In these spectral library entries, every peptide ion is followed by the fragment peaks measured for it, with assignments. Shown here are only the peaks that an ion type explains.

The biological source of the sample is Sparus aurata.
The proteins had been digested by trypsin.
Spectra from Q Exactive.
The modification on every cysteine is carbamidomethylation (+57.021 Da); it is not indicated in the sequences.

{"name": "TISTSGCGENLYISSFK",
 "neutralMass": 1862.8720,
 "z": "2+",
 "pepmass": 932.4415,
 "productMz": [129.101, 136.075, 147.112, 187.143, 215.138, 302.168, 381.210, 468.243, 581.327, 744.387, 857.471, 1100.557, 1157.577, 1317.604, 1374.625, 1461.663, 1649.736],
 "height": [2035, 2971, 1368, 10000, 3491, 1087, 1342, 4082, 1953, 2507, 1401, 1153, 2329, 1521, 2069, 1879, 1497],
 "ann": ["y1-H2O", "Imm-Y", "y1", "a2", "b2", "b3", "y3", "y4", "y5", "y6", "y7", "y9", "y10", "y11", "y12", "y13", "y15"]}
How sure: secure

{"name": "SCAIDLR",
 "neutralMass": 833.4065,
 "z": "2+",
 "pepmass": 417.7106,
 "productMz": [60.045, 86.097, 175.119, 271.175, 288.202, 516.312, 587.348],
 "height": [2469, 8179, 1895, 2542, 10000, 1896, 2025],
 "ann": ["a1", "Imm-L/I", "y1", "y2-NH3", "y2", "y4", "y5"]}
How sure: probable